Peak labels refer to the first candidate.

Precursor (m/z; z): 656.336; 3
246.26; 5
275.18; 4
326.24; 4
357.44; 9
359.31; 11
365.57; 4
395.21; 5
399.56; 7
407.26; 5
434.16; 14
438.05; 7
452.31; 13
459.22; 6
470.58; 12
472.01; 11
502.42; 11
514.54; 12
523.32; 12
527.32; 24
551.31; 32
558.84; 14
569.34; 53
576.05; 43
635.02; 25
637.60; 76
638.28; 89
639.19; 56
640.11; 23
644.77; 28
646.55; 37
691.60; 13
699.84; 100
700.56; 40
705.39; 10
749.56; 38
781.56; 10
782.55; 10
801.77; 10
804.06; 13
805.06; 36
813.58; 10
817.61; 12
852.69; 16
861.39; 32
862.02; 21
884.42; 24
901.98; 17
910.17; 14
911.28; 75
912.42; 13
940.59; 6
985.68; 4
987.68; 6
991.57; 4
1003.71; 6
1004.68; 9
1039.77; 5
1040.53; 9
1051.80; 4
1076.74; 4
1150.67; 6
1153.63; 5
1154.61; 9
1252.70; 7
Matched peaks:
| m/z | ion |
|---|---|
| 246.26 | y2 +VK |
| 359.31 | y3 +I |
| 438.05 | y7²⁺ |
| 1003.71 | y8 +E |
| 502.42 | y8²⁺ |
| 1150.67 | y9 +F |
| 576.05 | y9²⁺ |
| 699.84 | y11²⁺ +TF |
| 749.56 | y12²⁺ +V |
| 884.42 | y15²⁺ +PTA |
| 569.34 | b6 |
| 817.61 | b8 +TF |
| 805.06 | b14²⁺ |
| 861.39 | b15²⁺ +I |
| 911.28 | b16²⁺ +V |
| 452.31 | b5-H2O |
| 551.31 | b6-H2O |
| 852.69 | b15-H2O²⁺ |
| 901.98 | b16-H2O²⁺ |
Best candidate: EAPTAVTFFEC[+57.0215]QNLIVK
Estimated confidence: 0.99
Monoisotopic mass: 1965.9870 Da; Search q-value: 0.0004; Observed mass: 1965.986 Da

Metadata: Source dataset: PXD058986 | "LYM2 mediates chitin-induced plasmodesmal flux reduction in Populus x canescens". The sample originates from Populus tremula x Populus alba. Leaf extract chitin magnetic-bead pull-down, SDS-PAGE, excised gel region in-gel trypsin digest, C18 stage tip; nanoLC on Acclaim PepMap RSLC, Orbitrap Velos Pro, data-dependent top15 CID in ion trap (MaxQuant peak lists). Conditions of this sample: strain: INRA 717-1B4; material: leaf; extract: chitin bead affinity pull-down, SDS-PAGE gel slice in-gel tryptic digest. Digestion of the proteins employed trypsin. Data acquired on LTQ Orbitrap Velos. The fragment scans are low resolution (about ±0.5 m/z).